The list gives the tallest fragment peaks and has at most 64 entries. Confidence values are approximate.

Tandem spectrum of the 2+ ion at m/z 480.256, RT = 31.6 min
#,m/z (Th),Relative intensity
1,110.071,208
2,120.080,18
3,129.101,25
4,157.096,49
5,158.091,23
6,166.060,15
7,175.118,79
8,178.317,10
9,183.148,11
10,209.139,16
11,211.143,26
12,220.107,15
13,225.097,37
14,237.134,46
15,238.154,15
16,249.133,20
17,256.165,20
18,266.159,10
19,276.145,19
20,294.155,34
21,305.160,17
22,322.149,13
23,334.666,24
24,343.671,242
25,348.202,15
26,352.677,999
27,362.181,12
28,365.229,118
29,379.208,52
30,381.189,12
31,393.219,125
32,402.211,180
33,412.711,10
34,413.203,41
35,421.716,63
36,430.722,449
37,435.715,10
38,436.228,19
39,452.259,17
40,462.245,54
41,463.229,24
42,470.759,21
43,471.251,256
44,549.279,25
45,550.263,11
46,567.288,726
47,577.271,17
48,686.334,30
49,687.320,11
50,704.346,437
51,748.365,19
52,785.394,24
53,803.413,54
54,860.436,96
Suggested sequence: VGVHSTGFR (confidence 0.99)
Modified residues: none
Chemical formula: C42H66N14O12
Calculated mass: 958.4985 Da
Matched intensity: 93%
Backbone bonds with an ion: 6 of 8
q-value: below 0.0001
Residues the ladder does not order: S5-T6, G7-F8
Peak labels: {"175.12": "y_1", "379.21": "y_3", "567.29": "y_5", "704.35": "y_6", "352.68": "y_6(2+)", "803.41": "y_7", "402.21": "y_7(2+)", "860.44": "y_8", "430.72": "y_8(2+)", "157.10": "b_2", "256.17": "b_3", "393.22": "b_4", "785.39": "b_8", "158.09": "y_1-NH3", "305.16": "y_2-NH3", "362.18": "y_3-NH3", "463.23": "y_4-NH3", "549.28": "y_5-H2O", "550.26": "y_5-NH3", "686.33": "y_6-H2O", "687.32": "y_6-NH3", "343.67": "y_6-H2O(2+)", "421.72": "y_8-H2O(2+)", "238.15": "b_3-H2O", "462.25": "b_5-H2O", "129.10": "a_2", "365.23": "a_4", "471.25": "parent-H2O(2+)", "209.14": "internal VH-CO", "225.10": "internal HS", "237.13": "internal VH", "294.16": "internal GVH", "381.19": "internal GVHS", "110.07": "immonium H", "120.08": "immonium F"}

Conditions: Species listed for the study: Yarrowia lipolytica and Rhodotorula toruloides. Sample details: strain: IFO0880; material: cells; method: label-free data-dependent acquisition, Orbitrap Fusion Lumos. Digested with trypsin. Peptide fragmentation: HCD.